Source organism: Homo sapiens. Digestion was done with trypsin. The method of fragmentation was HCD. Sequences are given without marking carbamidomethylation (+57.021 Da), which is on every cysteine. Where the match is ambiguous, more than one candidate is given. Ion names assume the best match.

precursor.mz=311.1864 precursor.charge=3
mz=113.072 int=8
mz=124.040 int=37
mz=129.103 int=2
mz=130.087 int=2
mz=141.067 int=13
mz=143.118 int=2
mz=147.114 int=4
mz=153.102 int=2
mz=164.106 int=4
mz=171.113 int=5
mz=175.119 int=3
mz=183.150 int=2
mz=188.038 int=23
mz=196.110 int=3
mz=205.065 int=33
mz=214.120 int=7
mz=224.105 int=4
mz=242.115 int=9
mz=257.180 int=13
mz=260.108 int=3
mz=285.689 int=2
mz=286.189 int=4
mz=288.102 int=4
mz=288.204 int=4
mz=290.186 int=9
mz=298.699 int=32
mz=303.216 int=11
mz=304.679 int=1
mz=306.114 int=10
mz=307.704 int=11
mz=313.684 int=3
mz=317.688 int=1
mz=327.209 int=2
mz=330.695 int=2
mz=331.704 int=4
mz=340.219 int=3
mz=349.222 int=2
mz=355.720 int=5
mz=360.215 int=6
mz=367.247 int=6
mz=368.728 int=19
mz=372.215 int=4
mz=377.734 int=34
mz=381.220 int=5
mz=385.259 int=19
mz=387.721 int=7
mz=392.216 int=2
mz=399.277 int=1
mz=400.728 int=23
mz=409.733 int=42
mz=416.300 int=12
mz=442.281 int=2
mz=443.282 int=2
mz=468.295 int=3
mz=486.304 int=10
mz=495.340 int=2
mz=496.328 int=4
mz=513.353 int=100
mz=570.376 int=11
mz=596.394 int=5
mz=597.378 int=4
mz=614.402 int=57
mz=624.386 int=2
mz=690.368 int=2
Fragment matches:
mz,ion
147.114,y1 +K
303.216,y2 +R
416.300,y3 +I
513.353,y4 +P
257.180,y4++
614.402,y5 +T
307.704,y5++
381.220,y6++ +M[+15.9949]
409.733,y7++ +G
171.113,b2 +LG
129.103,y1-H2O
130.087,y1-NH3
286.189,y2-NH3
399.277,y3-NH3
495.340,y4-H2O
496.328,y4-NH3
596.394,y5-H2O
597.378,y5-NH3
298.699,y5-H2O++
349.222,y6-CH4SO++
372.215,y6-H2O++
377.734,y7-CH4SO++
400.728,y7-H2O++
153.102,b2-H2O
143.118,a2
205.065,internal-GM[+15.9949]
288.102,internal-GM[+15.9949]T-H2O
306.114,internal-GM[+15.9949]T
367.247,internal-PIR
468.295,internal-TPIR
Assignment: LGM[+15.9949]TPIRK
Probability correct: 99%
Modified residues: oxidation on M3; Protein match: Structural maintenance of chromosomes flexible hinge domain-containing protein 1 (SMCHD1, A6NHR9); Position in protein: 1959-1966; Organism: Homo sapiens; Precursor neutral mass: 930.537 Da